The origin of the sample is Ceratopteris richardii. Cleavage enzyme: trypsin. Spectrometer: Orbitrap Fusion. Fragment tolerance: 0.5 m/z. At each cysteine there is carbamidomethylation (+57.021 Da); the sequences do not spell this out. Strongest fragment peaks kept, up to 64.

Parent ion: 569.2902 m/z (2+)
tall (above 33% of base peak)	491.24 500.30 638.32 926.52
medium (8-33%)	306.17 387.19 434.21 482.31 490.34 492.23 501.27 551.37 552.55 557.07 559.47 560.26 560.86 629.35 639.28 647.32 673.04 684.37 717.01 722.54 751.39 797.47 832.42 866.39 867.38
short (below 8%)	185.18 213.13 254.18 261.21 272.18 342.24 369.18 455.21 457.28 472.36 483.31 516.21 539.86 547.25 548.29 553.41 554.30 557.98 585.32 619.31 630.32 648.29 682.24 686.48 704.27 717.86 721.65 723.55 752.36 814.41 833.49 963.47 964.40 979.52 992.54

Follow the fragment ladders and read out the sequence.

The 2+ precursor ion, m/z 569.2902, has neutral mass 1136.566 Da.

y series, reading in from the C-terminus, initial value water plus a proton (19.018):
y2 306.17: +287.15 = maybe M + R, or T + W; order not shown
y3 434.21: +128.04 = K/Q
y4 491.24: +57.03 = G
y5 638.32: +147.08 = F
y6 751.39: +113.07 = L/I
y7 866.39: +115.00 = D
y8 979.52: +113.13 = L/I
Spacing between the final y ion and MH+: 158.05 = maybe A + S, or G + T; order not shown

In the b series, reading runs from the N-terminus and begins at a proton (1.007):
b? 272.18: +271.17 = maybe D + R; order not shown
b? 387.19: +115.01 = D
b? 500.30: +113.11 = L/I
b? 647.32: +147.02 = F
b? 704.27: +56.95 = G
b? 832.42: +128.15 = K/Q
b? 963.47: +131.05 = M
(MH+ - H2O) less the final b ion: 156.09 = R

Result: [158.05 Da]LDLFG(K/Q)MR, incomplete where a mass is shown. L = Leu or Ile.

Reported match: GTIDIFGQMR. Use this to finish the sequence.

The gap of 158.05 is GT, calculated 158.069.
Its calculated mass is 1136.565 Da, and the precursor gives 1136.566.

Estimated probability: 99%
Ion assignments: 254.18: b3-H2O | 272.18: b3 | 306.17: y2 | 369.18: b4-H2O | 387.19: b4 | 434.21: y3 | 482.31: b5-H2O | 483.31: b5-H2O 13C | 490.34: y8 2+ | 491.24: y4 | 492.23: y4 13C | 500.30: b5 | 501.27: b5 13C | 560.26: prec-H2O 2+ | 619.31: a6 | 629.35: b6-H2O | 630.32: b6-H2O 13C | 638.32: y5 | 639.28: y5 13C | 647.32: b6 | 648.29: b6 13C | 686.48: b7-H2O | 704.27: b7 | 751.39: y6 | 752.36: y6 13C | 814.41: b8-H2O | 832.42: b8 | 833.49: b8 13C | 866.39: y7 | 867.38: y7 13C | 963.47: b9 | 964.40: b9 13C | 979.52: y8